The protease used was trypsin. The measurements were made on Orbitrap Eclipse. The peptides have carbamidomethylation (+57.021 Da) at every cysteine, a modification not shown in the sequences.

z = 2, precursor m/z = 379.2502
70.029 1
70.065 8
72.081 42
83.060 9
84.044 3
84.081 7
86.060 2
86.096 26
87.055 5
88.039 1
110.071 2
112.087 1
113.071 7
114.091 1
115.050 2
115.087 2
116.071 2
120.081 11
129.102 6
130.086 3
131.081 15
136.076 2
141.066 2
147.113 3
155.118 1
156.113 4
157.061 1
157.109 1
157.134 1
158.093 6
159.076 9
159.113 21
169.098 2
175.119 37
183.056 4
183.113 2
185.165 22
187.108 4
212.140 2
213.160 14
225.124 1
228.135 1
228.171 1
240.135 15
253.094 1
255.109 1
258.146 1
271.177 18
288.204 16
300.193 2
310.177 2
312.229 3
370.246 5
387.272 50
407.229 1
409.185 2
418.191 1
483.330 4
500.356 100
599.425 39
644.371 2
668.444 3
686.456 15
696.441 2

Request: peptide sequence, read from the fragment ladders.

A neutral mass of 756.486 Da follows from the precursor at m/z 379.2502 with charge 2+.

The y series is read from the C-terminus and starts from water plus a proton (19.018):
y1 175.119: +156.101 = R
y2 288.204: +113.085 = L/I
y3 387.272: +99.068 = V
y4 500.356: +113.084 = L/I
y5 599.425: +99.069 = V
y6 686.456: +87.031 = S
Last y ion to whole peptide (MH+): 71.04 = A

The b series is read from the N-terminus and starts from a proton (1.007):
b2 159.076: +158.069 = a gap that fits A + S, or G + T (order open)
b3 258.146: +99.070 = V

It matches ASVLVLR, which is 756.486 Da by calculation. The masses do not tell L from I, so that choice is not read from the ladders.

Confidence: 0.99
Fragment annotation: 175.12 (y1) | 288.20 (y2) | 387.27 (y3) | 500.36 (y4) | 599.43 (y5) | 686.46 (y6) | 159.08 (b2) | 258.15 (b3) | 157.11 (y1-H2O) | 158.09 (y1-NH3) | 271.18 (y2-NH3) | 483.33 (y4-NH3) | 668.44 (y6-H2O) | 141.07 (b2-H2O) | 240.14 (b3-H2O) | 131.08 (a2) | 370.25 (precursor-H2O++) | 159.11 (int SV-CO) | 169.10 (int SV-H2O) | 185.17 (int VL-CO) | 187.11 (int SV) | 213.16 (int VL) | 300.19 (int SVL) | 312.23 (int VLV) | 72.08 (immonium V) | 86.10 (immonium L/I) | 112.09 (immonium R-NH3)